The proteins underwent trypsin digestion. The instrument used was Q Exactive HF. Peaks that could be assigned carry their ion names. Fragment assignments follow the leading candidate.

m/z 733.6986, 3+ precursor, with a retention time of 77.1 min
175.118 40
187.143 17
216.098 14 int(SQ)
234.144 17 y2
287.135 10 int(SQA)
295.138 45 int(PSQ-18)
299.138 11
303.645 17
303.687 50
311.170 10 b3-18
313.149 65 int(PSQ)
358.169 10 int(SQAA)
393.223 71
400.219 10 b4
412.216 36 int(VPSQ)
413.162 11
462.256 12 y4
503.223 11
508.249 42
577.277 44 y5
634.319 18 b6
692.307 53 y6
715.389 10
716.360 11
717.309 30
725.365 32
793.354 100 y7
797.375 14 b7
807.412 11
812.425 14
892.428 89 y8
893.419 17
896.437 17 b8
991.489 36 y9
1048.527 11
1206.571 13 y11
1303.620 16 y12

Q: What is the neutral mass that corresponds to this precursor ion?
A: Subtract 1.00728 from the m/z and multiply the result by 3: 2198.074 Da.

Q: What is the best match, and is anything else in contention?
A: ISQAAYYVPSQVVTN(+0.98)DDLSK
Confidence: 0.99

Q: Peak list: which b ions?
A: b4, b6, b7 and b8.

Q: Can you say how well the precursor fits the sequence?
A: Theoretical m/z 733.6987; mass error -0.1 ppm.

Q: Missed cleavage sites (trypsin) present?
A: No missed cleavages.